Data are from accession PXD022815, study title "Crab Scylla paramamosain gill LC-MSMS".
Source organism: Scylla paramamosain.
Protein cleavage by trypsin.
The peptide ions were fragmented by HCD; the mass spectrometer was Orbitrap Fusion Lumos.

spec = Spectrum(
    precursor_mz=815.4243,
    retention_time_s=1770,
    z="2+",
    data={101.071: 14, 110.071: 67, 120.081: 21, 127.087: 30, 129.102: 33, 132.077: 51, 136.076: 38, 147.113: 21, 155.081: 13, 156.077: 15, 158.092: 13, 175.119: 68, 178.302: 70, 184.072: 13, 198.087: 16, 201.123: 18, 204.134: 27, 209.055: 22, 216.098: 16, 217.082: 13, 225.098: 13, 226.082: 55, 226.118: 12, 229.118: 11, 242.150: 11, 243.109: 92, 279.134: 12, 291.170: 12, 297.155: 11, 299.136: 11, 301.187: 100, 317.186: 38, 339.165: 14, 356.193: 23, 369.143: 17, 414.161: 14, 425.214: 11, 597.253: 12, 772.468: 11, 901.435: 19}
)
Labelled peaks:
301.187: y3
243.109: b2
226.082: b2-NH3
129.102: y1-H2O
204.134: y2
356.193: b3
147.113: y1
901.435: b9
339.165: b3-NH3
101.071: imm. Q
225.098: b2-H2O
425.214: b4-H2O
Rank 1: NQISVGSQSEVSLPGK
Assignment confidence: 90%
Modifications: none
Chemical formula: C68H116N20O26
Calculated monoisotopic mass: 1628.8370 Da
Error: -1.8 ppm
Share of listed intensity explained: 39%
Observed mass: 1628.834 Da